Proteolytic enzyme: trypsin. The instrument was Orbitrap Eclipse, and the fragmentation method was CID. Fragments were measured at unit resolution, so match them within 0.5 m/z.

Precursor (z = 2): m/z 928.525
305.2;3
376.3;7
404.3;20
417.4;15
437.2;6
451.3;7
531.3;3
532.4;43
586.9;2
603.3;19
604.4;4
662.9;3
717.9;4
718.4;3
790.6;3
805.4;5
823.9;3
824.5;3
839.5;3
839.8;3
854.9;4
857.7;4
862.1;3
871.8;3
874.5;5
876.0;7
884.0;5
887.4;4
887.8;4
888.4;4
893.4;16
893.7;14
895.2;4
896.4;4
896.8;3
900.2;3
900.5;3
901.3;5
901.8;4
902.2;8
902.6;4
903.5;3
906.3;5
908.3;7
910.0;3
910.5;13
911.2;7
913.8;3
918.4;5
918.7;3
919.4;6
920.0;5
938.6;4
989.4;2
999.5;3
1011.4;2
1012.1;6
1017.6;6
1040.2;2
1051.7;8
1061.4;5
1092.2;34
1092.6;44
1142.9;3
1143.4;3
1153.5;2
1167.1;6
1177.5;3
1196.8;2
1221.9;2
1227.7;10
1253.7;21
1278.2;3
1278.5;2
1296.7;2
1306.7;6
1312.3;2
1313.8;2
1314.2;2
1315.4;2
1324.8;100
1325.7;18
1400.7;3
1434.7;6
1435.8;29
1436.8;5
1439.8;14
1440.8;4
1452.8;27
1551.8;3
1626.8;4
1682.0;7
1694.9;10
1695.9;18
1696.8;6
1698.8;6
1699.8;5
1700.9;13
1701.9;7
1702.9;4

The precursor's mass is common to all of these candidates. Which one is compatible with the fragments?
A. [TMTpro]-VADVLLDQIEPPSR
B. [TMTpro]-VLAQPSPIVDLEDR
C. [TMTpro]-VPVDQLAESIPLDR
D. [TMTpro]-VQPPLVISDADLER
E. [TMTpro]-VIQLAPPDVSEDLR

Answer: D, [TMTpro]-VQPPLVISDADLER.

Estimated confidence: 0.99
Peak annotations: 417.4: y3+, 603.3: y5+, 718.4: y6+, 805.4: y7+, 918.4: y8+, 1227.7: y11+, 1324.8: y12+, 1452.8: y13+, 404.3: b1+, 839.5: b5+, 938.6: b6+, 1051.7: b7+, 1253.7: b9+, 1439.8: b11+, 1682.0: b13+, 900.5: y8-H2O+, 999.5: y9-H2O+, 1434.7: y13-H2O+, 1435.8: y13-NH3+, 376.3: a1+, 910.5: a6+, 532.4: b2+ or y4+, 604.4: y5+ M+1, 1325.7: y12+ M+1, 1436.8: y13-NH3+ M+1, 1440.8: b11+ M+1